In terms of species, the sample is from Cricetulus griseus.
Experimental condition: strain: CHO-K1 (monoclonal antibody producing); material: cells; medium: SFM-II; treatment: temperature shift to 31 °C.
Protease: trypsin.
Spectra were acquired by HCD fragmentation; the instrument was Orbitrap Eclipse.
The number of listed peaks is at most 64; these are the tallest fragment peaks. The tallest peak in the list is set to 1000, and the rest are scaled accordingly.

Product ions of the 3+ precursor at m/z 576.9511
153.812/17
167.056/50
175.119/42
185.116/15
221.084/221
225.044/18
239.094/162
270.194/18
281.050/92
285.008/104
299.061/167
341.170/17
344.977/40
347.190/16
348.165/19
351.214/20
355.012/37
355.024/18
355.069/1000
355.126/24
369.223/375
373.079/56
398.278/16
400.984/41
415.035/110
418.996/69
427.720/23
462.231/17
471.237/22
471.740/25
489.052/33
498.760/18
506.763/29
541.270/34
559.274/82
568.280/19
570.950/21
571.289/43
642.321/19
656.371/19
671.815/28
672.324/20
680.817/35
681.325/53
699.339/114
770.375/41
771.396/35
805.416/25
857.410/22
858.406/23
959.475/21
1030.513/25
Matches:
1) RLKEEDTSAGTGDPPR, probability 0.99
Modifications: none
Chemical formula: C70H117N23O28
Error: -7.1 ppm
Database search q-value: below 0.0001
Source protein: Ubiquitin carboxyl-terminal hydrolase (Usp5, A0A8C2QCW6)
Position in protein: 78-93
Observed mass: 1727.831 Da
Annotated peaks:
y1: 175.119
y3++: 185.116
b2: 270.194
y7-H2O++: 341.170
y3-H2O: 351.214
y3: 369.223
b7-H2O++: 427.720
b8-H2O++: 471.237
b8-H2O++ iso1: 471.740
y5: 541.270
precursor-H2O+++: 570.950
y6: 642.321
b5: 656.371
b13-H2O++: 671.815
b13++: 680.817
y7-H2O: 681.325
y7: 699.339
y8: 770.375
b6: 771.396
y9: 857.410
y9 iso1: 858.406
b8: 959.475
b9: 1030.513